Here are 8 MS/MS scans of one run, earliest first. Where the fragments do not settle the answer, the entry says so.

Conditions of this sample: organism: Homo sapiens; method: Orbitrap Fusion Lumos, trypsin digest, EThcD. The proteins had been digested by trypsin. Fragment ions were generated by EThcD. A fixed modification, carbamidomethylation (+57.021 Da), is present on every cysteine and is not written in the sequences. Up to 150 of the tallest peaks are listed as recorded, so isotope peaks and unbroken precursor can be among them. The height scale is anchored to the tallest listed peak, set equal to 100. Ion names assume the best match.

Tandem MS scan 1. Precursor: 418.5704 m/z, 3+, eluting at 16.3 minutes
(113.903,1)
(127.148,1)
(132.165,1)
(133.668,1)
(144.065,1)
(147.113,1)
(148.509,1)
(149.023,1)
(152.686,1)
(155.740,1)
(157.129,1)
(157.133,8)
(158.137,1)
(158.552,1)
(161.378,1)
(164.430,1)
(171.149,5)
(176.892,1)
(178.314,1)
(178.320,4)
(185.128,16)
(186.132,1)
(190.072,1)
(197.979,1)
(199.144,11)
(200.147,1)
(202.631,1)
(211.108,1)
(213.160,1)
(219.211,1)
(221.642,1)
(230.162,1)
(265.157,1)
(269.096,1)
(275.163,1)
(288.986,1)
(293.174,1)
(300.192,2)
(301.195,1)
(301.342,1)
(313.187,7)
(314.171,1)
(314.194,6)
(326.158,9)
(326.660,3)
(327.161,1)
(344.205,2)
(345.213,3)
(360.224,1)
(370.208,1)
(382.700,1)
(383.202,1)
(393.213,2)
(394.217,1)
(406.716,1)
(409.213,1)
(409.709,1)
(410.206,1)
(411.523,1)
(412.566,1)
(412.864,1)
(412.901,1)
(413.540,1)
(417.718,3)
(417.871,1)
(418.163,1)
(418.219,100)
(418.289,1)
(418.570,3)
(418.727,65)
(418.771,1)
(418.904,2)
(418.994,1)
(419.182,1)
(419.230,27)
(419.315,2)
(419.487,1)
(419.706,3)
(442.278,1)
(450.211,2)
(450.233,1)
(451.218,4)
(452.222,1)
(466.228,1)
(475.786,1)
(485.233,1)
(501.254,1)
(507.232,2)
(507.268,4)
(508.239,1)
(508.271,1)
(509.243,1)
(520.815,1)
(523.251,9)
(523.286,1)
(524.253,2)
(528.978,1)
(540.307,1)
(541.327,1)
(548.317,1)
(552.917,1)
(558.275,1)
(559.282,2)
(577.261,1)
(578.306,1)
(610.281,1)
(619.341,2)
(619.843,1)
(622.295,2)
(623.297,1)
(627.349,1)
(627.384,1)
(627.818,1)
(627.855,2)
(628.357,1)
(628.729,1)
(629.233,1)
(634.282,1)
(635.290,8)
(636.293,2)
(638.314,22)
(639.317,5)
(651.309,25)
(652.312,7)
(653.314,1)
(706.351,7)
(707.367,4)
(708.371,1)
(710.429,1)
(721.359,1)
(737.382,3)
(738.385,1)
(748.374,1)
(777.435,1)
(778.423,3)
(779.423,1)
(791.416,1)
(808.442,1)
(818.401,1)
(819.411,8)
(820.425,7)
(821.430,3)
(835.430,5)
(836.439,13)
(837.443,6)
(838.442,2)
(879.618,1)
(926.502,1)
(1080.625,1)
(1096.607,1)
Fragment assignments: nothing assigned
Sequence: unidentified
Neutral mass: 1252.689 Da
Some peaks fit a peptide that may have been co-isolated: AIQGDGFK/2 at m/z 418.22, with y1 147.113, b2 185.128, b3 313.187, b4 370.208, y4 466.228, b5 485.233, y5 523.251, y6 651.309

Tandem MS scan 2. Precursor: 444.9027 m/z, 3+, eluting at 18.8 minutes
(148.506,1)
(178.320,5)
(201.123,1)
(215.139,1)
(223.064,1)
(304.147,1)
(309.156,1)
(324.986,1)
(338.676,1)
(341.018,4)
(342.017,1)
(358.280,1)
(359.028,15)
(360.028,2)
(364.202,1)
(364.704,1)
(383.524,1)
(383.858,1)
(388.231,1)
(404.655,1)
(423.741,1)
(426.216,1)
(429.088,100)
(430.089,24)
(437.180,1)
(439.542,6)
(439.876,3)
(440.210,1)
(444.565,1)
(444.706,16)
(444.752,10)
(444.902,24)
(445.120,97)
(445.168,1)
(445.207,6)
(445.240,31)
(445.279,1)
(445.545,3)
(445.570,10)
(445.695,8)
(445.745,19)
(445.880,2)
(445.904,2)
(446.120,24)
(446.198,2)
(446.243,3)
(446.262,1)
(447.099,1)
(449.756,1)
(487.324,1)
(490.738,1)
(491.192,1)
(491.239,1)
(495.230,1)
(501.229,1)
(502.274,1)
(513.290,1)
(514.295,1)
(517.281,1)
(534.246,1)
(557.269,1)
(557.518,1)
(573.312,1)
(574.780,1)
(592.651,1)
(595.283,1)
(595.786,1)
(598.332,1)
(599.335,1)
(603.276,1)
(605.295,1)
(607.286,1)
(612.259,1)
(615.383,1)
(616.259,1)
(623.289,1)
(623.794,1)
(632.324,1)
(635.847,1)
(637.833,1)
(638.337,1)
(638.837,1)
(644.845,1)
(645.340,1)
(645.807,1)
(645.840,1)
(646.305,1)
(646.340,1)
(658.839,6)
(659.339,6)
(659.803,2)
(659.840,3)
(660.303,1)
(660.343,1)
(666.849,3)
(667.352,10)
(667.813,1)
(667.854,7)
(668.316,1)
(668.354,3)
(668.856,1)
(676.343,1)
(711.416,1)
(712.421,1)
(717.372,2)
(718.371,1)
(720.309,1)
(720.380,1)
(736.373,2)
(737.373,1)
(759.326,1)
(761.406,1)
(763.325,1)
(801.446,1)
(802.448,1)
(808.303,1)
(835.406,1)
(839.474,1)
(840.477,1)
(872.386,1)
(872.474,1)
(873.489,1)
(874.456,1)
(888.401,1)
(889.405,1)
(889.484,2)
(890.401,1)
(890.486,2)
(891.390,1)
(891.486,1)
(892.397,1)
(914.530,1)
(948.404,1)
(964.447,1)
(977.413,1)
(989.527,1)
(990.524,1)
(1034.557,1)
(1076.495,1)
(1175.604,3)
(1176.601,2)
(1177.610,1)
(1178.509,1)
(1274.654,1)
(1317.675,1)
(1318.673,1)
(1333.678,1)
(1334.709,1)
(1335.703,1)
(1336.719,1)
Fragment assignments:
| m/z | ion |
|---|---|
| 598.332 | z4 |
| 711.416 | z5 |
| 839.474 | z6 |
| 517.281 | z8++ |
| 495.230 | c5 |
| 623.289 | c6 |
| 736.373 | c7 |
| 989.527 | c9 |
| 1175.604 | c10 |
| 712.421 | z5+H |
| 840.477 | z6+H |
| 1034.557 | z8+H |
| 444.902 | parent+++ |
| 666.849 | parent++ |
| 599.335 | z4 isotope |
| 737.373 | c7 isotope |
| 990.524 | c9 isotope |
| 1176.601 | c10 isotope |
| 1177.610 | c10 2nd isotope |
Sequence: APDHGQLRPWR - favoured, 70%
Neutral mass: 1331.686 Da

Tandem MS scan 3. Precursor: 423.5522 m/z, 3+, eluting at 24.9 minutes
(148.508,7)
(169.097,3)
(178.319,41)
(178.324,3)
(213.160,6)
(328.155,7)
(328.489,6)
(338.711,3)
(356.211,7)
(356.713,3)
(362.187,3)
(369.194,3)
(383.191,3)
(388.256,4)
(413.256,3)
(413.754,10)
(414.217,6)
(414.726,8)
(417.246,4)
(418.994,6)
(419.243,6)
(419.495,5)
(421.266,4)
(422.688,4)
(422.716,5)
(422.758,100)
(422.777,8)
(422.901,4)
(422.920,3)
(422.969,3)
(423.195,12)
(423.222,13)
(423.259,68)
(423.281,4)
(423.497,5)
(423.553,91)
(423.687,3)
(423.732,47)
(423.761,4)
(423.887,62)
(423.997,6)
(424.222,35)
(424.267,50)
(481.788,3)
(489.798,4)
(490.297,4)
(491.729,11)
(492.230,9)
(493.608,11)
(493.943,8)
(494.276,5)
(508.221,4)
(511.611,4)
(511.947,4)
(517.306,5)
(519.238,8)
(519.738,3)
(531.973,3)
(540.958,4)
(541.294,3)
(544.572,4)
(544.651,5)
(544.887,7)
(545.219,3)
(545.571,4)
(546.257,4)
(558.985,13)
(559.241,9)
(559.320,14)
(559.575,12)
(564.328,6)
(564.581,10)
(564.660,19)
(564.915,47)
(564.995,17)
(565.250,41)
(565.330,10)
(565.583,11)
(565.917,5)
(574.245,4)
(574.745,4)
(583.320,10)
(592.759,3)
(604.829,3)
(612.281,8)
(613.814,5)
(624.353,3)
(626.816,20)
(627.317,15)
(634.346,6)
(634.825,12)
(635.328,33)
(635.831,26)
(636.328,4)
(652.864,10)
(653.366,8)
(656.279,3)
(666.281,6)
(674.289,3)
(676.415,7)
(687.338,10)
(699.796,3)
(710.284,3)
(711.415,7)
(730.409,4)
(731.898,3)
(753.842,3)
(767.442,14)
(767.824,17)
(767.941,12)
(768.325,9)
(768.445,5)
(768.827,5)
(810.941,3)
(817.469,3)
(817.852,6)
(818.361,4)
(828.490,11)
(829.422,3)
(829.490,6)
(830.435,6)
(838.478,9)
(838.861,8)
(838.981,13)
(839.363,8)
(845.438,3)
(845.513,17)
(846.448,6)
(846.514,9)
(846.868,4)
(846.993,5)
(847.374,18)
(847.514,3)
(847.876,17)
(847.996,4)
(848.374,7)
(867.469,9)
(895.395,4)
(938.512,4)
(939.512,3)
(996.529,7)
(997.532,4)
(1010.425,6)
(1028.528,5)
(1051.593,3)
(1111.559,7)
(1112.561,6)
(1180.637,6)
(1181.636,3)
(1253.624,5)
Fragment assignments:
| m/z | ion |
|---|---|
| 559.241 | z5 |
| 687.338 | z6 |
| 1028.528 | z9 |
| 583.320 | c5 |
| 711.415 | c6 |
| 356.211 | c6++ |
| 996.529 | c9 |
| 1111.559 | c10 |
| 423.553 | parent+++ |
| 634.825 | parent++ |
| 356.713 | c6++ isotope |
| 997.532 | c9 isotope |
| 1112.561 | c10 isotope |
Sequence: HSLIDKMPGDR - outside chance, 30%
Neutral mass: 1267.635 Da

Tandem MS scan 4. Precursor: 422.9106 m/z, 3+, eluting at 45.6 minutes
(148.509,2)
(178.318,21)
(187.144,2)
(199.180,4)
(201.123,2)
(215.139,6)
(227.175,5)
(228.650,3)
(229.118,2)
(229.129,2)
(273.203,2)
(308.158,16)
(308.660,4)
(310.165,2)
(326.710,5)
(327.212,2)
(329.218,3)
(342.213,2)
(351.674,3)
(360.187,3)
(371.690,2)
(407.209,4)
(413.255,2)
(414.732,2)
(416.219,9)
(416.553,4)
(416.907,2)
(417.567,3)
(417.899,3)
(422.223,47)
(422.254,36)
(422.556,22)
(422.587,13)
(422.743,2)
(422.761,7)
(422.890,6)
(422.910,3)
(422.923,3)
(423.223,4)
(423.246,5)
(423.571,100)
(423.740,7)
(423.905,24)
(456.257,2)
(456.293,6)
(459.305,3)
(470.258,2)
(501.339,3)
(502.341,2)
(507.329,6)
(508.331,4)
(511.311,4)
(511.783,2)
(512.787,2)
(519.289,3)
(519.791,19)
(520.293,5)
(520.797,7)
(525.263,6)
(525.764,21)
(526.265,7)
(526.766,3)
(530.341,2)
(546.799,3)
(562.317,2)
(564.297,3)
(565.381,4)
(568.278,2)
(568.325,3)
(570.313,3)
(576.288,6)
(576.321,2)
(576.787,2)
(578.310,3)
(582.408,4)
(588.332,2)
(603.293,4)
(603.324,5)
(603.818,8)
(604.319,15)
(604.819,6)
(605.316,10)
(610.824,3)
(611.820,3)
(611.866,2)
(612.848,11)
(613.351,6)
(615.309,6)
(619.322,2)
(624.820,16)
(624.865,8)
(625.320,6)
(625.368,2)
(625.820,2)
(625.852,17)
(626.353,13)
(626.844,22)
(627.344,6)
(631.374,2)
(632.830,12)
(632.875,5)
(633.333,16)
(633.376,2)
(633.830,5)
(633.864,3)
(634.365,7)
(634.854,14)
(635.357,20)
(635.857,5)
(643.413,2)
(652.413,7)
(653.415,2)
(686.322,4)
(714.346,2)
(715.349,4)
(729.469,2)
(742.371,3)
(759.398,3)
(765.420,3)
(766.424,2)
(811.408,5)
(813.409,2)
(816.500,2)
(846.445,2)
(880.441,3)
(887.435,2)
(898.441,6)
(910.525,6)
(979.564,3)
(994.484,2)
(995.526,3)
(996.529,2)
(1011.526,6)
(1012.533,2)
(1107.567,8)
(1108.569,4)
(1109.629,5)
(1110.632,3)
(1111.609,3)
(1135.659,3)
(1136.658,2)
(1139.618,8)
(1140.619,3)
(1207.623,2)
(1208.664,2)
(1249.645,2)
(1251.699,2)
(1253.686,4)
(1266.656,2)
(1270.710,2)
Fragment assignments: nothing assigned
Sequence: unidentified
Neutral mass: 1265.710 Da

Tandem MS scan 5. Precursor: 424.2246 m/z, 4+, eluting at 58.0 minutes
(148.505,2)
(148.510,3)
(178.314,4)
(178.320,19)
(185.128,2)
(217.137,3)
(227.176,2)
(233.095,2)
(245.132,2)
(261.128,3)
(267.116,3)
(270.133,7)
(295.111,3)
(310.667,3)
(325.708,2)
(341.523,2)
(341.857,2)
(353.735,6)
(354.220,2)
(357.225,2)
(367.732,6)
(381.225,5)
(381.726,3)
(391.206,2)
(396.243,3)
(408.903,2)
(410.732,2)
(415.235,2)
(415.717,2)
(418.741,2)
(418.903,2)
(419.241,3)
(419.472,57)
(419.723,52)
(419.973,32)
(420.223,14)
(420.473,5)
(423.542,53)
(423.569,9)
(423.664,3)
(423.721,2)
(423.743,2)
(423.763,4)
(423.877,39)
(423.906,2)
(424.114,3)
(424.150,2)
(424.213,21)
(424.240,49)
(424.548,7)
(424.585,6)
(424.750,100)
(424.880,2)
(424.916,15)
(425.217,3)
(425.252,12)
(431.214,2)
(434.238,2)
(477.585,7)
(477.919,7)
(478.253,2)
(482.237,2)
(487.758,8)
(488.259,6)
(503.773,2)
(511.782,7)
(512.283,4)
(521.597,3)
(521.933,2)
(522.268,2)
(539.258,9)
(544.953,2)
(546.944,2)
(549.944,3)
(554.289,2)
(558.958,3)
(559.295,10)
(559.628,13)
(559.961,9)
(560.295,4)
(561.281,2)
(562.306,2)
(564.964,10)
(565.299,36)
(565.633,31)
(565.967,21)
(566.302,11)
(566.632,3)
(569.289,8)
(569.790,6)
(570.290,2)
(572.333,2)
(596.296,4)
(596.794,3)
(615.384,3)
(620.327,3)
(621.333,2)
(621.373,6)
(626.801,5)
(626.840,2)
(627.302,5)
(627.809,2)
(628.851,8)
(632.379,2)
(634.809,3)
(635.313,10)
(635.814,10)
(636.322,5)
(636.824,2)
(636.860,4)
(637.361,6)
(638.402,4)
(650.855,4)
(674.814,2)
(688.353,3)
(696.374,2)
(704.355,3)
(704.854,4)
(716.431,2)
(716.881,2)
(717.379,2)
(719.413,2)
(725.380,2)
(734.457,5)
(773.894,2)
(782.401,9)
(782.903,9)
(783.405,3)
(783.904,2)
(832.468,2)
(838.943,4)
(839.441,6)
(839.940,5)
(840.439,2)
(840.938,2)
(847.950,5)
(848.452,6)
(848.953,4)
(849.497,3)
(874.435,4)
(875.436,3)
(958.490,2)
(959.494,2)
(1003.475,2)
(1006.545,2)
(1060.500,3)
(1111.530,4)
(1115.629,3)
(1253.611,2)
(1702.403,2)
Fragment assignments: nothing assigned
Sequence: unknown
Neutral mass: 1692.869 Da

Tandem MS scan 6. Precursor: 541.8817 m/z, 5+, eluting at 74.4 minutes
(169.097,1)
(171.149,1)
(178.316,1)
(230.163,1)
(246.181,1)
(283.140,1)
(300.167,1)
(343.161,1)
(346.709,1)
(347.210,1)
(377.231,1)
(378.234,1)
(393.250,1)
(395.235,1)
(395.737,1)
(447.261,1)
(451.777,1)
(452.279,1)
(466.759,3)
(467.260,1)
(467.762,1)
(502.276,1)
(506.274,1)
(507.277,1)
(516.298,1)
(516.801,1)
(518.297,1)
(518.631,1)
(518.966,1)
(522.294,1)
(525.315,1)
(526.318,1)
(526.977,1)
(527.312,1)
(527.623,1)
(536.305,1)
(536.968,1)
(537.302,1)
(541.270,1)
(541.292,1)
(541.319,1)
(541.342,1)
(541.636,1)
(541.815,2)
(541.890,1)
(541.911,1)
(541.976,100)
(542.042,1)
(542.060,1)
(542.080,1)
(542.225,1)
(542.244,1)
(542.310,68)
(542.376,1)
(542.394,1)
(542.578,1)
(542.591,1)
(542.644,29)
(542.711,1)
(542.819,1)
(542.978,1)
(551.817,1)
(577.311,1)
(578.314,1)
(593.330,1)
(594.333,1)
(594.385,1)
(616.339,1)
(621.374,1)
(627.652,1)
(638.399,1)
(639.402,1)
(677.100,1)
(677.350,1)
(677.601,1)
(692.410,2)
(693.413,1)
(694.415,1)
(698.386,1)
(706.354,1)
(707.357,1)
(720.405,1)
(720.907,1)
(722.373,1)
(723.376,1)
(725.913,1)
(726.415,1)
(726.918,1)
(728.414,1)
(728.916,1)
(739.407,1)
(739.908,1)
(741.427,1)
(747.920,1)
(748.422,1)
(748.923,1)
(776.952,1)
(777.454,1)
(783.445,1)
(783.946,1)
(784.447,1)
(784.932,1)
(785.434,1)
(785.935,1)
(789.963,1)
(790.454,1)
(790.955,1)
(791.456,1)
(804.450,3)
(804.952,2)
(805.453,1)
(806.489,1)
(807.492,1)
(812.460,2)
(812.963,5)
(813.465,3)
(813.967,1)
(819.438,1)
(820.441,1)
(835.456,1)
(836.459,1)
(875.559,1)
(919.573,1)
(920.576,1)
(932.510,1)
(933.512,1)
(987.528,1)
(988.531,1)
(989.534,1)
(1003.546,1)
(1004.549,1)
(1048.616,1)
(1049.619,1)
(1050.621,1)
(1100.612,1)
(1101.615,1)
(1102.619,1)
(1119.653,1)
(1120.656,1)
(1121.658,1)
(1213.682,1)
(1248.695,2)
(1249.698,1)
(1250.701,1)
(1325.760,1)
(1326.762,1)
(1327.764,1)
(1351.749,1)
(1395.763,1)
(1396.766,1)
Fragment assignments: nothing assigned
Sequence: no reliable match
Neutral mass: 2704.372 Da
Some peaks fit a peptide that may have been co-isolated: APNKPLAPLEAEFVK/3 at m/z 541.97, with b2 169.097, y2 246.181, b3 283.140, y3 393.250, y4 522.294, y5 593.330, b6 621.374, b7 692.410, y6 722.373, y7 835.456, y8 932.510, y9 1003.546, b11 1102.619, y11 1213.682

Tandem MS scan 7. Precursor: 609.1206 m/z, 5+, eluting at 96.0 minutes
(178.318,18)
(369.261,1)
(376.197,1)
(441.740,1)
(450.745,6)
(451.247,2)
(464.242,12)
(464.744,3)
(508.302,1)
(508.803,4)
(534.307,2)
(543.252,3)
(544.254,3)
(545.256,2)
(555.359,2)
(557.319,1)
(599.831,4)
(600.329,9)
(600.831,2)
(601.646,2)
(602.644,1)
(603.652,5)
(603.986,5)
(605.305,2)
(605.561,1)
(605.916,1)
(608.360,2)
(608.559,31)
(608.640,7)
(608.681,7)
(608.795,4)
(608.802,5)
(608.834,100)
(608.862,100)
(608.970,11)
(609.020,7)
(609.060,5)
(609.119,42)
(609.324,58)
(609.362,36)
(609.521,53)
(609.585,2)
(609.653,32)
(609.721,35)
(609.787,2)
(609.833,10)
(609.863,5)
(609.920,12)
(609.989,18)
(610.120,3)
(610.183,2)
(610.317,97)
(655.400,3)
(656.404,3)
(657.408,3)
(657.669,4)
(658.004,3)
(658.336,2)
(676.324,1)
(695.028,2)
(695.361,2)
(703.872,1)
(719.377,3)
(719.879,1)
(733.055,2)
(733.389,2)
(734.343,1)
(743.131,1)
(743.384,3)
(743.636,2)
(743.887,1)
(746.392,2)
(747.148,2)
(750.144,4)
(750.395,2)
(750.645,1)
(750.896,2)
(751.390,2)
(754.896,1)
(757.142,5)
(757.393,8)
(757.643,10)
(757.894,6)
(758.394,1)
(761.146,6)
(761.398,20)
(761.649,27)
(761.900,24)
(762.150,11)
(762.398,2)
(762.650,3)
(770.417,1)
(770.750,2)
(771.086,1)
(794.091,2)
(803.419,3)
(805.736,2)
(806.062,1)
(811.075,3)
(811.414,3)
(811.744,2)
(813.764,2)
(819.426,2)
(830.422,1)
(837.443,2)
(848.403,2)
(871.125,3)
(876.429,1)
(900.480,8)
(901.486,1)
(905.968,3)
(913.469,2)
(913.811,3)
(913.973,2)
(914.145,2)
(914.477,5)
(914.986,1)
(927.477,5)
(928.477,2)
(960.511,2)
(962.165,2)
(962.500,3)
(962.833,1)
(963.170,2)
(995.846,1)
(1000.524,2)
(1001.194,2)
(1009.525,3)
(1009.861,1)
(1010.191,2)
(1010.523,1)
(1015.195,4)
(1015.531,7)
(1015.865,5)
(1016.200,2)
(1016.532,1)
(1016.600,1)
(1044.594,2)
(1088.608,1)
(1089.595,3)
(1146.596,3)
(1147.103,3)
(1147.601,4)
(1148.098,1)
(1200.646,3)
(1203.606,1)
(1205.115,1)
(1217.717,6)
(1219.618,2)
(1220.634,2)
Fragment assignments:
| m/z | ion |
|---|---|
| 657.669 | y17+++ |
| 376.197 | z6++ |
| 703.872 | z12++ |
| 803.419 | z14++ |
| 695.028 | z18+++ |
| 770.417 | z20+++ |
| 830.422 | b22+++ |
| 605.305 | c5 |
| 734.343 | c6 |
| 960.511 | c8 |
| 1088.608 | c9 |
| 719.377 | c12++ |
| 1146.596 | c20++ |
| 962.165 | c25+++ |
| 609.119 | parent^5 |
| 761.146 | parent++++ |
| 609.324 | parent^5 isotope |
| 609.521 | parent^5 2nd isotope |
| 609.721 | parent^5 3rd isotope |
| 658.004 | y17+++ isotope |
| 658.336 | y17+++ 2nd isotope |
| 695.361 | z18+++ isotope |
| 719.879 | c12++ isotope |
| 761.398 | parent++++ isotope |
| 761.649 | parent++++ 2nd isotope |
| 761.900 | parent++++ 3rd isotope |
| 770.750 | z20+++ isotope |
| 771.086 | z20+++ 2nd isotope |
| 962.500 | c25+++ isotope |
| 962.833 | c25+++ 2nd isotope |
| 963.170 | c25+++ 3rd isotope |
| 1147.103 | c20++ isotope |
| 1147.601 | c20++ 2nd isotope |
| 1148.098 | c20++ 3rd isotope |
Sequence: TWQTAELLKHPDAQTVQIVDDVSYKR - favoured, 65%
Neutral mass: 3040.567 Da

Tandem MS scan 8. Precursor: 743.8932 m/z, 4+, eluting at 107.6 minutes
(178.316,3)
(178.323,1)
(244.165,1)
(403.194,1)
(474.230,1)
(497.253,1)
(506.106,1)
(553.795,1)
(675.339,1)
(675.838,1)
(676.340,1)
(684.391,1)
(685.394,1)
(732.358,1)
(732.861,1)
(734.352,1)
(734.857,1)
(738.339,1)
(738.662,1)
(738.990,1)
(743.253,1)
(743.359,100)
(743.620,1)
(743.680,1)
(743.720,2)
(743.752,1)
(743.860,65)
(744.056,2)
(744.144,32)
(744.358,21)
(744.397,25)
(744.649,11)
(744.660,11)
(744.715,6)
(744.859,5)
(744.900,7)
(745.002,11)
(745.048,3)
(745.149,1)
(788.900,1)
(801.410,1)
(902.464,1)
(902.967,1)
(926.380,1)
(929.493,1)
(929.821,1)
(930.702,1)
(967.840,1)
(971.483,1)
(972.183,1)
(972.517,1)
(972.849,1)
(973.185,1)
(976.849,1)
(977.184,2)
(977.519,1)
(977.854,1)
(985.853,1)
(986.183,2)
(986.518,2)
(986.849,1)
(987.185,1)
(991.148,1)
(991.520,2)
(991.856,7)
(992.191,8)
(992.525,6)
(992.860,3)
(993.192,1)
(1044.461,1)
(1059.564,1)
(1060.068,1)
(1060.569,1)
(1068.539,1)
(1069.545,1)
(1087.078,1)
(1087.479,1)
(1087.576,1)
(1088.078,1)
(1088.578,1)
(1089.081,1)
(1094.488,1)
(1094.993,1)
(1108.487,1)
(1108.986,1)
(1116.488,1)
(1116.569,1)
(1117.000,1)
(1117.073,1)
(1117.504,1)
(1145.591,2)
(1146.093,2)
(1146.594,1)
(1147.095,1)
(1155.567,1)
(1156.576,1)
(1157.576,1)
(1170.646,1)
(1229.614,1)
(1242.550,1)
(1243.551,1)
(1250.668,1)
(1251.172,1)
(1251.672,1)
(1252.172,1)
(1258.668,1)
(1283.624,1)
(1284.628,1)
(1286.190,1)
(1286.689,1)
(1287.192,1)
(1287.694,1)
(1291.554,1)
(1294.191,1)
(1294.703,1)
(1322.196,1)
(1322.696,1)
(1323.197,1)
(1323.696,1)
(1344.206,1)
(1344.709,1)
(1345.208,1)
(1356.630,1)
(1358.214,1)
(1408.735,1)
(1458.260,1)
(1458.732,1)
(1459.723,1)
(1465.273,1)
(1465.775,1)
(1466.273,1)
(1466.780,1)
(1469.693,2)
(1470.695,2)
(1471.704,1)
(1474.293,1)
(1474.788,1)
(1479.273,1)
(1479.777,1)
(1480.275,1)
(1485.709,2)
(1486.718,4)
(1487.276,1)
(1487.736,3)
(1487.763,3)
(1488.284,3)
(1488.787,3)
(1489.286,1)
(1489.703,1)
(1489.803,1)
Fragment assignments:
| m/z | ion |
|---|---|
| 1294.191 | y25++ |
| 684.391 | z6 |
| 497.253 | z9++ |
| 553.795 | z10++ |
| 675.339 | z13++ |
| 732.358 | z14++ |
| 788.900 | z15++ |
| 902.464 | z18++ |
| 1087.078 | z21++ |
| 1250.668 | z24++ |
| 1286.190 | z25++ |
| 403.194 | c4 |
| 474.230 | c5 |
| 801.410 | c8 |
| 1170.646 | c11 |
| 1059.564 | c21++ |
| 1088.078 | c22++ |
| 1145.591 | c23++ |
| 1322.196 | c26++ |
| 685.394 | z6+H |
| 991.520 | parent+++ |
| 675.838 | z13++ isotope |
| 676.340 | z13++ 2nd isotope |
| 732.861 | z14++ isotope |
| 902.967 | z18++ isotope |
| 1060.068 | c21++ isotope |
| 1060.569 | c21++ 2nd isotope |
| 1087.576 | z21++ isotope |
| 1088.578 | c22++ isotope |
| 1089.081 | c22++ 2nd isotope |
| 1146.093 | c23++ isotope |
| 1146.594 | c23++ 2nd isotope |
| 1147.095 | c23++ 3rd isotope |
| 1251.172 | z24++ isotope |
| 1251.672 | z24++ 2nd isotope |
| 1252.172 | z24++ 3rd isotope |
| 1286.689 | z25++ isotope |
| 1287.192 | z25++ 2nd isotope |
| 1287.694 | z25++ 3rd isotope |
| 1294.703 | y25++ isotope |
| 1322.696 | c26++ isotope |
| 1323.197 | c26++ 2nd isotope |
| 1323.696 | c26++ 3rd isotope |
Sequence: NGVDALVDKLQGLGINADGIHGDKPQATR - secure, 99%
Chemical formula: C126H210N40O43 | Calculated mass: 2971.5475 Da | Error: -1.3 ppm | Cleavages seen: 13 of 28 | Neutral mass: 2971.544 Da | Order not fixed by the main ion series: N1-D4, L6-D8, K9-Q11, G12-G14, A17-G19, K24-Q26, A27-R29